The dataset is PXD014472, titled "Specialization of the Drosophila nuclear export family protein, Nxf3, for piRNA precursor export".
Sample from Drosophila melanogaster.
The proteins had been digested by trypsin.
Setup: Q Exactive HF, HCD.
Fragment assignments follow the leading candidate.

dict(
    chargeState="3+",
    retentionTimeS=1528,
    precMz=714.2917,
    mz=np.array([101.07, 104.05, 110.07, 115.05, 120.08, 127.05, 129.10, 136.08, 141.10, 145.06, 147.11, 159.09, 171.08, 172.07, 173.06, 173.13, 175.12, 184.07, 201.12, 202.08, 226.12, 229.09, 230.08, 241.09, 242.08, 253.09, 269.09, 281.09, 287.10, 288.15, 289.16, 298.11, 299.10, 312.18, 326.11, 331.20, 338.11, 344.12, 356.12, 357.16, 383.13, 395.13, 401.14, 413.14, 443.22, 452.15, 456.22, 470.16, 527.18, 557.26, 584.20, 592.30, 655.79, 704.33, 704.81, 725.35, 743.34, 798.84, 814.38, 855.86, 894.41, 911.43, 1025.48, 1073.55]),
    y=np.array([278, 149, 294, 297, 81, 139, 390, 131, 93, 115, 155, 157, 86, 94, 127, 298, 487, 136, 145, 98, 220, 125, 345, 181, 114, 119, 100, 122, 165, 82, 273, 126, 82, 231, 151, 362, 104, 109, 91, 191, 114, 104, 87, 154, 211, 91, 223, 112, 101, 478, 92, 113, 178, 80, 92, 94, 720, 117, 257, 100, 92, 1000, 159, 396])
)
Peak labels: [(911.43, "y7+"), (743.34, "y5+"), (175.12, "y1+"), (557.26, "y4+"), (230.08, "b3+"), (115.05, "b2+"), (110.07, "Imm-H"), (814.38, "y6+"), (312.18, "y2+"), (456.22, "y7++"), (443.22, "y3+"), (655.79, "y12++"), (287.10, "b4+"), (1025.48, "y8+"), (159.09, "Imm-W"), (413.14, "b6-H2O+"), (326.11, "b5-H2O+"), (104.05, "Imm-M"), (127.05, "GS-H2O internal"), (173.06, "GN[Deamidated] internal"), (229.09, "NN internal"), (798.84, "y16++"), (145.06, "GS internal"), (470.16, "b7-H2O+"), (344.12, "b5+"), (527.18, "b8-H2O+"), (855.86, "y18++"), (269.09, "b4-H2O+"), (202.08, "a3+"), (172.07, "GN internal"), (894.41, "y7-NH3+")]
Peptide call: GGN[Deamidated]GGSGGGGGN[Deamidated]GGGNNPAWNMHR [0.95]
Theoretical neutral mass: 2139.8525 Da
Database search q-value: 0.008
Taxon: Drosophila melanogaster
Order not shown by the fragments: G9-N12, G13-N16